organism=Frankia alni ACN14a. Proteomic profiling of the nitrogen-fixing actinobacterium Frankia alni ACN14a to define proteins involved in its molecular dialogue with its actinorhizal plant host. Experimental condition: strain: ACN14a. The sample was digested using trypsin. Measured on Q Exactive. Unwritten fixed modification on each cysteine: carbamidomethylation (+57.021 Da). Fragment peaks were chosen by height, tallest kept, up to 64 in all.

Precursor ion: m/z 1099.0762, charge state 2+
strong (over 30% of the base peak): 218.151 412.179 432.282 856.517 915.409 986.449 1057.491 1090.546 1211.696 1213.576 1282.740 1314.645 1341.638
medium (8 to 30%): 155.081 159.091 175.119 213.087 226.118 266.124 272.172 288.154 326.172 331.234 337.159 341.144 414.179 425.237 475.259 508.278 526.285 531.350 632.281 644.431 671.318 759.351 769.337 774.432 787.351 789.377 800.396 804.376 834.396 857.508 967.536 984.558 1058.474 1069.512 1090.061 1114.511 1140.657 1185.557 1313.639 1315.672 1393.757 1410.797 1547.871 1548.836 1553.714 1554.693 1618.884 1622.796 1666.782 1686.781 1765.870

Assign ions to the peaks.
y2 +AK = 218.15; y3 +L = 331.23; y4 +T = 432.28; y5 +V = 531.35; y6 +I = 644.43; y8 +PD = 856.52; y9 +Q = 984.56; y11 +GV = 1140.66; y12 +A = 1211.70; y13 +A = 1282.74; y14 +Q = 1410.80; y15 +H = 1547.87; y15^2 = 774.43; y16 +A = 1618.88; b7 = 787.35; b8 +Q = 915.41; b9 +A = 986.45; b10 +A = 1057.49; b11 +G = 1114.51; b12 +V = 1213.58; b13 +Q = 1341.64; b13^2 = 671.32; b15 +PD = 1553.71; b16 +I = 1666.78; b17 +V = 1765.87; y9-NH3 = 967.54; y14-NH3 = 1393.76; b4-H2O = 414.18; b6-H2O = 632.28; b7-H2O = 769.34; a13 = 1313.64; p-H2O^2 = 1090.06; p-NH3^2 = 1090.55; internal-PD = 213.09; internal-QP = 226.12; internal-HQ = 266.12; internal-PDI = 326.17; internal-AHQ = 337.16; internal-QPD = 341.14; internal-PDIV = 425.24; internal-PDIVT = 526.29; Imm-W = 159.09; a13 13C = 1314.65

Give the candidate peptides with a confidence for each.
TGSWFAHQAAGVQPDIVTLAK
Conf.: very strong

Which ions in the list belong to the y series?
y2, y3, y4, y5, y6, y8, y9, y11, y12, y13, y14, y15 and y16.

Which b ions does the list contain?
b7, b8, b9, b10, b11, b12, b13, b15, b16 and b17.

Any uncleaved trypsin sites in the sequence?
Missed sites: 0.